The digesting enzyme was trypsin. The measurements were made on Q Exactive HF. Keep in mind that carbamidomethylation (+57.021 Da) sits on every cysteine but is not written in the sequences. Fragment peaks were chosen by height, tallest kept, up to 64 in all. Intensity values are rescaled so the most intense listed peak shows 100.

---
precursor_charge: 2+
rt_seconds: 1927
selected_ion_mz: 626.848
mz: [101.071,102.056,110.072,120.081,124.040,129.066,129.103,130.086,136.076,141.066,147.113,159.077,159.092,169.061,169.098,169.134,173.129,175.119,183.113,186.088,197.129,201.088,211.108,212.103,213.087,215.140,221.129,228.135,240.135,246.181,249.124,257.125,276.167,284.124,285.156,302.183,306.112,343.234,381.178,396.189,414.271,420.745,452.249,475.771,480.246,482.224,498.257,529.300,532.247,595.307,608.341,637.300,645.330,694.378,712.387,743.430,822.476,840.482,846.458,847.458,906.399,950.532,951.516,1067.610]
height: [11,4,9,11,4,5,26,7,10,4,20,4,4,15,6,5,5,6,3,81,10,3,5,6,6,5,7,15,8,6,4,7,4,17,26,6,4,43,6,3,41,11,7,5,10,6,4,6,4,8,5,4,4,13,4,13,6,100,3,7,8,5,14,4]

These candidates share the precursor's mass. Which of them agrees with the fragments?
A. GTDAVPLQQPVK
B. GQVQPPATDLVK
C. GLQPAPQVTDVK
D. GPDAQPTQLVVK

The answer is GQVQPPATDLVK, option B.

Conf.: firm
Annotated peaks: 840.48 [y8+], 186.09 [b2+], 285.16 [b3+], 129.10 [y1-H2O+], 147.11 [y1+], 228.14 [QV internal], 169.06 [b2-NH3+], 951.52 [y9-NH3+], 743.43 [y7+], 420.75 [y8++], 101.07 [Q immonium], 595.31 [PPATDL internal], 130.09 [y1-NH3+], 482.22 [PPATD internal], 822.48 [y8-H2O+], 246.18 [y2+], 169.10 [PA internal], 475.77 [y9-H2O++], 950.53 [y9-H2O+], 498.26 [PATDL internal], 1067.61 [y10+], 396.19 [b4-NH3+]